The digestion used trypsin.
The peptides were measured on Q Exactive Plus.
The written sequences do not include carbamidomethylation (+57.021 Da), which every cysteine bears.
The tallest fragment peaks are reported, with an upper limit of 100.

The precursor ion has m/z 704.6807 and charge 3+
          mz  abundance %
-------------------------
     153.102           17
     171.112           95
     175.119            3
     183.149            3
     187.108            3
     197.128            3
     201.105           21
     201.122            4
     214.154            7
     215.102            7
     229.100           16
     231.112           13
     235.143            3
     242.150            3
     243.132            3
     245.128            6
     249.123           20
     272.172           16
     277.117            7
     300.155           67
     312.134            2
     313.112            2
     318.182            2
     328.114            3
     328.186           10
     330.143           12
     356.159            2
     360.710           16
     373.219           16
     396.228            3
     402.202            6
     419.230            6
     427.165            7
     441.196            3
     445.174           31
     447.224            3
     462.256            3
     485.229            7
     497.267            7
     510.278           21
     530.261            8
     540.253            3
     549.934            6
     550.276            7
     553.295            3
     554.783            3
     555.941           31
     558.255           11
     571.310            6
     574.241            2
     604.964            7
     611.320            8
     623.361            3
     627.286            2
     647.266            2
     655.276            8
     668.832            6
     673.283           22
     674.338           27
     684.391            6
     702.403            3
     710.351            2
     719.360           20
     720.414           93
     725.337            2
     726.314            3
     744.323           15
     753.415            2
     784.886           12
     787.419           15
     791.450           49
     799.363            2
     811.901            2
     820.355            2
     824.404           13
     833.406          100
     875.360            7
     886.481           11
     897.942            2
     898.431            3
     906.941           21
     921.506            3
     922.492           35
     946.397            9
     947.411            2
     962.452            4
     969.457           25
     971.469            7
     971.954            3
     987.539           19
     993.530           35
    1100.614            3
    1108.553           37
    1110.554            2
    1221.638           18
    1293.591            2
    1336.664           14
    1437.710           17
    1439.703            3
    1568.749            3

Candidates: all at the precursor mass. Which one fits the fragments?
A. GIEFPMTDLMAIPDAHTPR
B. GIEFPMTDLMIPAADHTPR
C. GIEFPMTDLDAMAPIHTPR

C, which is GIEFPMTDLDAMAPIHTPR. Ion types: b and y; matched: 21 for A, 21 for B and 29 for C.

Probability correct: 0.99
Marked peaks: 175.119: y_1+ +R, 272.172: y_2+ +P, 373.219: y_3+ +T, 510.278: y_4+ +H, 623.361: y_5+ +I, 720.414: y_6+ +P, 360.710: y_6++, 791.450: y_7+ +A, 396.228: y_7++, 922.492: y_8+ +M, 993.530: y_9+ +A, 497.267: y_9++, 1108.553: y_10+ +D, 554.783: y_10++, 1221.638: y_11+ +L, 611.320: y_11++, 1336.664: y_12+ +D, 668.832: y_12++, 1437.710: y_13+ +T, 719.360: y_13++, 1568.749: y_14+ +M, 784.886: y_14++, 833.406: y_15++ +P, 906.941: y_16++ +F, 604.964: y_16+++, 971.469: y_17++ +E, 171.112: b_2+ +GI, 300.155: b_3+ +E, 447.224: b_4+ +F, 969.457: b_18++, 702.403: y_6-H2O+, 710.351: y_13-H2O++, 824.404: y_15-H2O++, 897.942: y_16-H2O++, 898.431: y_16-NH3++, 962.452: y_17-H2O++, 153.102: b_2-H2O+, 419.230: a_4+, 201.105: PM-CO internal, 229.100: PM internal, 243.132: IE internal, 245.128: FP internal, 249.123: EF-CO internal, 277.117: EF internal, 445.174: PMTD internal, 558.255: PMTDL internal, 673.283: PMTDLD internal